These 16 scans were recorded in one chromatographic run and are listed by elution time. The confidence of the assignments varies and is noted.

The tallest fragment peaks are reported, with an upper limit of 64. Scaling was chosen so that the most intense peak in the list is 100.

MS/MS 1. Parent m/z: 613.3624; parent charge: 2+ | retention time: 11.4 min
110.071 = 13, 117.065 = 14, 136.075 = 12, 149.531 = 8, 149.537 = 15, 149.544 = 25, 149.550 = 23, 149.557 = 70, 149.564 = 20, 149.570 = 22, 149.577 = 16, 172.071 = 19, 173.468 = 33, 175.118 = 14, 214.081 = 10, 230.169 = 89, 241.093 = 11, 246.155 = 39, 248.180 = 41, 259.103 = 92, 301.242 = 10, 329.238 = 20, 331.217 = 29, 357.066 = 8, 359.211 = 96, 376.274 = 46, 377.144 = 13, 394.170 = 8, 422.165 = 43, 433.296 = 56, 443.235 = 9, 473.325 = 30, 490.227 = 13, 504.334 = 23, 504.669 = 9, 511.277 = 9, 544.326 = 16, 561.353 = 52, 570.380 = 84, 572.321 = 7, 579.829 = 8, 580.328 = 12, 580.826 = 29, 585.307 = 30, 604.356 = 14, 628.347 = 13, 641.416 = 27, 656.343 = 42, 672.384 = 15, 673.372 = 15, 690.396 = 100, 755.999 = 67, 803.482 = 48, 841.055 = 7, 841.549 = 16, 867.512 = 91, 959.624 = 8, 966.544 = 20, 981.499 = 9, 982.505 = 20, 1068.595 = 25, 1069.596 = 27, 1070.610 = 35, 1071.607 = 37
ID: (tmt)-EPEAPPK(tmt)
Chance of being right: 65%
Not ruled out: none of these - 35%
Observed mass: 1224.710 Da
Identified fragments: 376.274 = y1 +K(tmt) | 473.325 = y2 +P | 570.380 = y3 +P | 641.416 = y4 +A | 867.512 = y6 +PE | 359.211 = b1 +(tmt)-E | 585.307 = b3 +PE | 656.343 = b4 +A | 331.217 = a1 | 628.347 = a4 | 604.356 = prec-18^2+ | 230.169 = whole tag

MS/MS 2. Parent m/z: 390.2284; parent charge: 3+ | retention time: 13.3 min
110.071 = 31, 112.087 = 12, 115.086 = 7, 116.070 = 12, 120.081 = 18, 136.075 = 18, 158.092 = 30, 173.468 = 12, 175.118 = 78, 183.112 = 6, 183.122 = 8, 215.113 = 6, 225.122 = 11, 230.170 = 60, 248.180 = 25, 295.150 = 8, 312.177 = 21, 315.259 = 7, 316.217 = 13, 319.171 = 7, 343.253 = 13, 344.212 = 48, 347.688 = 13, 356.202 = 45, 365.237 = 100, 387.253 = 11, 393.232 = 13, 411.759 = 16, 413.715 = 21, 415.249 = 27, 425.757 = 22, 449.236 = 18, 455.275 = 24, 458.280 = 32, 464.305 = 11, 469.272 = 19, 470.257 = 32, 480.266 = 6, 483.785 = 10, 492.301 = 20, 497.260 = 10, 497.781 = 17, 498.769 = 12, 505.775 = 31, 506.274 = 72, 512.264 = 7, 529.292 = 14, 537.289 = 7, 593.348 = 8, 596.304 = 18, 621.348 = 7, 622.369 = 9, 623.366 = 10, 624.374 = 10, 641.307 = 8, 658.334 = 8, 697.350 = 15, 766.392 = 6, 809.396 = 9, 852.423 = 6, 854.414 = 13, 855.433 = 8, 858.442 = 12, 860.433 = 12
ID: unassigned
Observed mass: 1167.663 Da

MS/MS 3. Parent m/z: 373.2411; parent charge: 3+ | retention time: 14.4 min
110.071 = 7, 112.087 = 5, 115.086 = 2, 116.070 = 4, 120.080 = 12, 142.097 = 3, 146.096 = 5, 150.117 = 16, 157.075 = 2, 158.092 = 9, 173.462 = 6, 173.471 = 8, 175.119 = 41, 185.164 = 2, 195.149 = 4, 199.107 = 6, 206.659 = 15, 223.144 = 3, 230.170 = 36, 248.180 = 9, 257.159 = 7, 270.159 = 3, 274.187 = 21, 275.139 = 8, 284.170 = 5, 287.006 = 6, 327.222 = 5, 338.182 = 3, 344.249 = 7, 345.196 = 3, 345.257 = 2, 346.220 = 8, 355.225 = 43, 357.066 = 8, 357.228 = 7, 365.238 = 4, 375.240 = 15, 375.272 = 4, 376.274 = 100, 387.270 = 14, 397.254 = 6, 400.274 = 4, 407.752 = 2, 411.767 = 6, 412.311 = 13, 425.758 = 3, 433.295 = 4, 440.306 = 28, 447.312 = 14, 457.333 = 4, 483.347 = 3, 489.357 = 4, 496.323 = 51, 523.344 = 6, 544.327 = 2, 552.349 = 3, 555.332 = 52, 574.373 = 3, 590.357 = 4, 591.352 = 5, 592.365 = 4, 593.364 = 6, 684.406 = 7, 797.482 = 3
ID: not identified
Observed mass: 1116.701 Da

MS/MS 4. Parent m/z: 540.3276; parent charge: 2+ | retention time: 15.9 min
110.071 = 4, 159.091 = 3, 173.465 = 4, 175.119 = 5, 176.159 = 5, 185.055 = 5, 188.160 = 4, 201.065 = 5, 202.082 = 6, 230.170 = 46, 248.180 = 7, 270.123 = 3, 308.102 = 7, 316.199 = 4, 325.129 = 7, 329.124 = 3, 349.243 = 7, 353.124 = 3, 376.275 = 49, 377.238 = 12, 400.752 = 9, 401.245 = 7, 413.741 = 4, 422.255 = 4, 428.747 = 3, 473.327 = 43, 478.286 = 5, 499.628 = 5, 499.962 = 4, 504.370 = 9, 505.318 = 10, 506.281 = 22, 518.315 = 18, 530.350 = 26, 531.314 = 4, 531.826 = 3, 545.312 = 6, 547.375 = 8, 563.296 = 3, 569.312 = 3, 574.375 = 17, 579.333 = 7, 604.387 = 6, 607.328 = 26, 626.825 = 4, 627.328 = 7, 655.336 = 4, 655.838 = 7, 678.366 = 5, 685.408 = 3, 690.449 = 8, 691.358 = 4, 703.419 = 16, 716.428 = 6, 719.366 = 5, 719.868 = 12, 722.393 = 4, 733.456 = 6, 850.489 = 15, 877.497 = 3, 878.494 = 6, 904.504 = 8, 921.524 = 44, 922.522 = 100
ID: no peptide assigned
Observed mass: 1078.641 Da

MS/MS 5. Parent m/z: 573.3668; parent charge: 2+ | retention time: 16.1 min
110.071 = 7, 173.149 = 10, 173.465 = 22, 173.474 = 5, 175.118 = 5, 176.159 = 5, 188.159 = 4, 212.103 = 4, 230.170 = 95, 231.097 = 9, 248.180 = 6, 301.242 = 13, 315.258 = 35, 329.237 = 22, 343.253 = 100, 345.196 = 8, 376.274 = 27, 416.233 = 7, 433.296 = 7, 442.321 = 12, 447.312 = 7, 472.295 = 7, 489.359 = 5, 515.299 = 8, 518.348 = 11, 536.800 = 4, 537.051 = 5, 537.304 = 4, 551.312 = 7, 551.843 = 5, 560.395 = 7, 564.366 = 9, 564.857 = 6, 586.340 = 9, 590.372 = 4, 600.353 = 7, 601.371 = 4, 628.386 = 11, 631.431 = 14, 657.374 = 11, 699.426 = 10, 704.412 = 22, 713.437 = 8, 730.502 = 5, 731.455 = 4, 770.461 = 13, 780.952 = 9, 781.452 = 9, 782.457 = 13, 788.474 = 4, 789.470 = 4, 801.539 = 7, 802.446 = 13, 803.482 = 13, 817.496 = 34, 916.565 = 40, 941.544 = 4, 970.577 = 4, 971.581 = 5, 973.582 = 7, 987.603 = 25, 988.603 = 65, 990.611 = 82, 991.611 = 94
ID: (tmt)-VLGEAAK(tmt)
Chance of being right: 45%
Not ruled out: (tmt)-DAVAAIK(tmt) - 30%; none of these - 25%
More than one sequence is compatible with the scan.
Observed mass: 1144.719 Da
Identified fragments (first sequence): 376.274 = y1 +K(tmt) | 447.312 = y2 +A | 518.348 = y3 +A | 704.412 = y5 +GE | 817.496 = y6 +L | 329.237 = b1 +(tmt)-V | 442.321 = b2 +L | 628.386 = b4 +GE | 699.426 = b5 +A | 770.461 = b6 +A | 301.242 = a1 | 564.366 = prec-18^2+ | 564.857 = prec-17^2+ | 230.170 = whole tag

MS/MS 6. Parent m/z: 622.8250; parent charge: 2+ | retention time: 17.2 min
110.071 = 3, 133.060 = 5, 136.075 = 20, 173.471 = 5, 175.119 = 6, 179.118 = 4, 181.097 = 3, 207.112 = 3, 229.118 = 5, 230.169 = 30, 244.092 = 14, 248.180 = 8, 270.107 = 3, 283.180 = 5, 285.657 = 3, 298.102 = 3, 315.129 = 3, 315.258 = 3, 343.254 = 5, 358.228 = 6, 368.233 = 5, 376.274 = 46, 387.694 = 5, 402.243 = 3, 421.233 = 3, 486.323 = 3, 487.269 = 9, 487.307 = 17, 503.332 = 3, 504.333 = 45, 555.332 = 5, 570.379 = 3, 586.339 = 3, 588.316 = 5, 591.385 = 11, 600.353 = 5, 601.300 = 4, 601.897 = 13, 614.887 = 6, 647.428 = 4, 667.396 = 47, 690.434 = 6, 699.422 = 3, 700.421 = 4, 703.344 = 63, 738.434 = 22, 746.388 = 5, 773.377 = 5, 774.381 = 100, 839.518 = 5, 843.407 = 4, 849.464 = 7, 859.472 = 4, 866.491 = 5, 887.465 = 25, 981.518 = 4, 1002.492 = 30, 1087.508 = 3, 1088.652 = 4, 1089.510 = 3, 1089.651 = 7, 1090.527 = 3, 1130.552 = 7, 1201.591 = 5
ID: unidentified
Observed mass: 1243.635 Da

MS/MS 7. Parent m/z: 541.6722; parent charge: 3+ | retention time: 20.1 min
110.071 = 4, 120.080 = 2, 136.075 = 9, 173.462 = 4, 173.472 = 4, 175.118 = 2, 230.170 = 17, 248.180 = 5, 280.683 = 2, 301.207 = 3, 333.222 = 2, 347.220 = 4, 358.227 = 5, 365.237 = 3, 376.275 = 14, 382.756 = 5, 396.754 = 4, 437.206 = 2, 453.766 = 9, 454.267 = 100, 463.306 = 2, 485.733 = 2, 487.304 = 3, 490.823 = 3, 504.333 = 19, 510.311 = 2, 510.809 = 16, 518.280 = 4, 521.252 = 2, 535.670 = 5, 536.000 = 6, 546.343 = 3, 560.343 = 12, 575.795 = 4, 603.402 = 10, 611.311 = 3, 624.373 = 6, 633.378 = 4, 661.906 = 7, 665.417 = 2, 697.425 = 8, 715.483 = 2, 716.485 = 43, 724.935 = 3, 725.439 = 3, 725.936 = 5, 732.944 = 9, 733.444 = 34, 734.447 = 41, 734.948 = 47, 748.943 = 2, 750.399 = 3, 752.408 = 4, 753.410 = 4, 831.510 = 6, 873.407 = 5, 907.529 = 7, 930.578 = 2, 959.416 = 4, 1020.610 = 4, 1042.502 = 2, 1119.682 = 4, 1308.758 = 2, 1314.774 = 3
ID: not identified
Observed mass: 1621.995 Da

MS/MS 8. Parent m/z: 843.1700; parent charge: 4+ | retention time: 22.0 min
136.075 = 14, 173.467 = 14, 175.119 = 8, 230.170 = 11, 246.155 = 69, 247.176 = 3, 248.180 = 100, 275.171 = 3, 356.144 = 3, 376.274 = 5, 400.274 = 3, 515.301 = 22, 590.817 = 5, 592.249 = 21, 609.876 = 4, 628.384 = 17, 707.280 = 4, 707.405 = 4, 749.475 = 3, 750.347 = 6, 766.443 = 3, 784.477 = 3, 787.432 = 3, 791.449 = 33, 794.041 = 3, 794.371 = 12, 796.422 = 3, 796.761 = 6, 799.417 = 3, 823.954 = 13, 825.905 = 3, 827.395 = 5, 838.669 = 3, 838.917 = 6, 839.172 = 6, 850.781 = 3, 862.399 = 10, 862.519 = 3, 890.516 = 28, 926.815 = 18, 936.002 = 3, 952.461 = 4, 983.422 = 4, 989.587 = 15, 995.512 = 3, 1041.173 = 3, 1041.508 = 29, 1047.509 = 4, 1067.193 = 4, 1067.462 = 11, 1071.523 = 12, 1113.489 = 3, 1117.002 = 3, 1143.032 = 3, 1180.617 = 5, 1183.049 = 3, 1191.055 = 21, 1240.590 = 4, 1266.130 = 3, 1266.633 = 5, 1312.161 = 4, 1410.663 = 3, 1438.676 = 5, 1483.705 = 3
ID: unknown
Observed mass: 3368.651 Da

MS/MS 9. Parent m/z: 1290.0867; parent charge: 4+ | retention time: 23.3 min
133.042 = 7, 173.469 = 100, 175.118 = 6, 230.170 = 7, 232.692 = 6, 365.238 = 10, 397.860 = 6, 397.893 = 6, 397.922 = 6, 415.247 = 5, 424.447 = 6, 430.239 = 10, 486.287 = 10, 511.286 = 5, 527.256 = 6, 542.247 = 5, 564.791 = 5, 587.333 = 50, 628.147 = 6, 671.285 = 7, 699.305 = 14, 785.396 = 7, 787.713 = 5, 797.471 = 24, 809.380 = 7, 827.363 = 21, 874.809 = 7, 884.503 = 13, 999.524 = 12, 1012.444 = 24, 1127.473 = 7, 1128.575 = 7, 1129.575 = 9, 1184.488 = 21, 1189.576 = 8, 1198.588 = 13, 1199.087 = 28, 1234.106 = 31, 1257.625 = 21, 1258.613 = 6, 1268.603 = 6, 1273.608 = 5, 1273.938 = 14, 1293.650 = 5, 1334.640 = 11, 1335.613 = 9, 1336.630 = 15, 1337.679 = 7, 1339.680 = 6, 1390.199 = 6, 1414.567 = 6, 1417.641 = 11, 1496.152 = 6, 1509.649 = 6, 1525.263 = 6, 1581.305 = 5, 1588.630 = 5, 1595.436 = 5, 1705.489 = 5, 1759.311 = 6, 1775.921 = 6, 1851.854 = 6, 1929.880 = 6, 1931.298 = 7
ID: unidentified
Observed mass: 5156.318 Da

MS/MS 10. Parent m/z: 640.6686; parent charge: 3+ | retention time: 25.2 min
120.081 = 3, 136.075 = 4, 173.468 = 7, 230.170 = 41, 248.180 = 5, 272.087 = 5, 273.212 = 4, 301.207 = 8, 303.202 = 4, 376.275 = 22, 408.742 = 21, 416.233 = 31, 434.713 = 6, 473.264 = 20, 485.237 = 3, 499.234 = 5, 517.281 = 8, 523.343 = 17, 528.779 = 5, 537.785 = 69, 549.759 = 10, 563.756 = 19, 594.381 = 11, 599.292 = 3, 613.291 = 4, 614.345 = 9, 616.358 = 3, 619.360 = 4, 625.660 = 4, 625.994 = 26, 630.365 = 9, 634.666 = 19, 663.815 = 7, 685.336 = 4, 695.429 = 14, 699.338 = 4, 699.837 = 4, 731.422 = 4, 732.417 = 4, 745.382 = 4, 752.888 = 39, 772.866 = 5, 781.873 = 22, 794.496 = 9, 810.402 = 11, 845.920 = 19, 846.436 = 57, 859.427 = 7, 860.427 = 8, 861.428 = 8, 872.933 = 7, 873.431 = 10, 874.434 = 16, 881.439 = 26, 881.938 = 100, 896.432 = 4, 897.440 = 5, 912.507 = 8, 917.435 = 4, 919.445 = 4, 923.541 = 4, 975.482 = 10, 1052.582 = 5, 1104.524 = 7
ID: not identified
Observed mass: 1918.984 Da

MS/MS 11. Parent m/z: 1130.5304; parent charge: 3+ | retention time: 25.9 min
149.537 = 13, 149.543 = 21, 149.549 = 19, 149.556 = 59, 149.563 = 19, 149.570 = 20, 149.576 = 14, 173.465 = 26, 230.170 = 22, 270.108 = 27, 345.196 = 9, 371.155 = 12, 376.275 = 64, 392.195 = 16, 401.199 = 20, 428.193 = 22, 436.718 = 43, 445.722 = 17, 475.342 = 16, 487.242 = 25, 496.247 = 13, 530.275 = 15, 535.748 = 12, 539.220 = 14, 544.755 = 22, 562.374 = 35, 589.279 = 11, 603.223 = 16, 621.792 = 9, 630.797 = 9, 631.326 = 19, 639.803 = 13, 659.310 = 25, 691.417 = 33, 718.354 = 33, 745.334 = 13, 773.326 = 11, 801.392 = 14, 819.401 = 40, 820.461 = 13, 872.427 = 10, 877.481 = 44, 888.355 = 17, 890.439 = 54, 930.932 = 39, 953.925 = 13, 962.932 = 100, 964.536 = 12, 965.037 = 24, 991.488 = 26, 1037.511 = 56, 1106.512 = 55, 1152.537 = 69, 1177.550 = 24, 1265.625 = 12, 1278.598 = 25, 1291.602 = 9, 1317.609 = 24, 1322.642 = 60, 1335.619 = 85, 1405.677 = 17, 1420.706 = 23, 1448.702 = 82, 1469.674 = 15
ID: none found
Observed mass: 3388.569 Da

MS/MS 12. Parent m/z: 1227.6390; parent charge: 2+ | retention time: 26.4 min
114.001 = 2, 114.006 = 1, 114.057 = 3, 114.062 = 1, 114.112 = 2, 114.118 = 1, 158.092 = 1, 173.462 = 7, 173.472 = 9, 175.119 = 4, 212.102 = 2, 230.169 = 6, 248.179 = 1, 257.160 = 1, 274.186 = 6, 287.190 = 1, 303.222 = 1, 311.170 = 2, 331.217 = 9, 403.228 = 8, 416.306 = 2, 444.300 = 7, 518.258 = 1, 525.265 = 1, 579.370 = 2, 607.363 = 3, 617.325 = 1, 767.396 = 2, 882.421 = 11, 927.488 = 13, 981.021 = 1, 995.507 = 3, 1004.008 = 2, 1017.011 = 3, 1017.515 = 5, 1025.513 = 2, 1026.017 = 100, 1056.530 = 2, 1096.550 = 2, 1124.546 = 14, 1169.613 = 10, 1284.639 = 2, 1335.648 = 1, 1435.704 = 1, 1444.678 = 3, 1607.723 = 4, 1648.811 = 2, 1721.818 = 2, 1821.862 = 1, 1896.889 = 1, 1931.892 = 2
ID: unidentified
Observed mass: 2453.263 Da

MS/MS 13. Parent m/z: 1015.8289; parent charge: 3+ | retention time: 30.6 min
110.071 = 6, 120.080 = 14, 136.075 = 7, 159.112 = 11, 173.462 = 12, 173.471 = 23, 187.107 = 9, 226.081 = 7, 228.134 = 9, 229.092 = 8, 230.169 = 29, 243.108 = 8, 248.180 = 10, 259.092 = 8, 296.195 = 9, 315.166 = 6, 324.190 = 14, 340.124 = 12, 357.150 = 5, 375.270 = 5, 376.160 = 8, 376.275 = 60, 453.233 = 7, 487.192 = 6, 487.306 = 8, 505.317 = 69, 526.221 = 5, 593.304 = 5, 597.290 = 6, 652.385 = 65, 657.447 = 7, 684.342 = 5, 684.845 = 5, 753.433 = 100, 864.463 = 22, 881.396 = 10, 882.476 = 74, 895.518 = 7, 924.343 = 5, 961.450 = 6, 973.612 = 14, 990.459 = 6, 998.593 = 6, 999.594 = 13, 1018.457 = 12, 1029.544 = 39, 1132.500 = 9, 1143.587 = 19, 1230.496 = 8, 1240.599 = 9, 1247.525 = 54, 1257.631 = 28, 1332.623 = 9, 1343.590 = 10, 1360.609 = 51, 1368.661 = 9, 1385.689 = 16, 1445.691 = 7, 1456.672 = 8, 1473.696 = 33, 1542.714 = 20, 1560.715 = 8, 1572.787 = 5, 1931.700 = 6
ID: not identified
Observed mass: 3044.465 Da

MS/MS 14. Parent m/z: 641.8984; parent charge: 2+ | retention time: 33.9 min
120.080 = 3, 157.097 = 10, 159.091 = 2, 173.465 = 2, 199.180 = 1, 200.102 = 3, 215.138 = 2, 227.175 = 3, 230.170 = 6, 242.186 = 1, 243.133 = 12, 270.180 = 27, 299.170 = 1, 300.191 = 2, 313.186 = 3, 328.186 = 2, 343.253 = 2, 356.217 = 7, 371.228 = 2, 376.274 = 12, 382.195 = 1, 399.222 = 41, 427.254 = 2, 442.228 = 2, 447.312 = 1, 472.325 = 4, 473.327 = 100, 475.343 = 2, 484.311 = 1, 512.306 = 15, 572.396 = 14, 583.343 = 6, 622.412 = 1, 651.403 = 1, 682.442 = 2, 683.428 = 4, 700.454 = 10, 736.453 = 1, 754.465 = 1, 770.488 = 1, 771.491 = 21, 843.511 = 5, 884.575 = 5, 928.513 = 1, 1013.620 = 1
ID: none found
Observed mass: 1281.782 Da

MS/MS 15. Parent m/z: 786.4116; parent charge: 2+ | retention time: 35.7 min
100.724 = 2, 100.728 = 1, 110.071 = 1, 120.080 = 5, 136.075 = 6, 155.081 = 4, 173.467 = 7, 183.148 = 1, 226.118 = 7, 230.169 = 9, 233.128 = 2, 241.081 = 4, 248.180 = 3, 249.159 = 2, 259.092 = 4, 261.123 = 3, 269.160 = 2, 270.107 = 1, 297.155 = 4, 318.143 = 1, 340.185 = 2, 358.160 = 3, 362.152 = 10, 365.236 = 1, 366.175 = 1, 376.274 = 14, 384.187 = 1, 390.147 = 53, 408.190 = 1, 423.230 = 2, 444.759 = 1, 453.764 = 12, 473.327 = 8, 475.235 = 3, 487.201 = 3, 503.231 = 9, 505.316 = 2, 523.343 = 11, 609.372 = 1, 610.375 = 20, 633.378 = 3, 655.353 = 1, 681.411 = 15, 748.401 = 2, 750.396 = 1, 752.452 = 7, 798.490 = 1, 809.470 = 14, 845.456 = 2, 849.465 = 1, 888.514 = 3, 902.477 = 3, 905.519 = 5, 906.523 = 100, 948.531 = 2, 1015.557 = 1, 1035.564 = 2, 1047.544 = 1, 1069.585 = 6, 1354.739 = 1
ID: no confident match
Observed mass: 1570.809 Da

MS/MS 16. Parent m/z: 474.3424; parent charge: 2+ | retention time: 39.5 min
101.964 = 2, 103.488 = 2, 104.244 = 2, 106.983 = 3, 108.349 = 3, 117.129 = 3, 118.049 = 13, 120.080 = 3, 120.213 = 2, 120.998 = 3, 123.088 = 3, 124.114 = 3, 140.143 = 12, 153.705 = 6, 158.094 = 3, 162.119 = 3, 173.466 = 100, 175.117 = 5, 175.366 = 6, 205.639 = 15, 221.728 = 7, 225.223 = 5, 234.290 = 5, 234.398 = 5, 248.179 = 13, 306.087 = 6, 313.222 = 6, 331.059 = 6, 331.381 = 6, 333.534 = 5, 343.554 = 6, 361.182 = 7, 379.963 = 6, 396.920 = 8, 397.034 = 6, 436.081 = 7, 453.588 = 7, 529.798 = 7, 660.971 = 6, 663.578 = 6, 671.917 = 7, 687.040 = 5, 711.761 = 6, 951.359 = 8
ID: unknown
Observed mass: 946.670 Da

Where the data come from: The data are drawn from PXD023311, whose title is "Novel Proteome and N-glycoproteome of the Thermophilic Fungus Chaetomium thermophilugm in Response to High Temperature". The sample is from Thermochaetoides thermophila. Sample details: strain: CGMCC 3.17990; material: mycelium; medium: CCM medium; time: 3 days growth; temperature: 30, 50 and 55 °C mixed in one TMT set; fraction: 5. The enzyme used for digestion was trypsin. The mass spectrometer used was Q Exactive Plus, with HCD as the fragmentation method.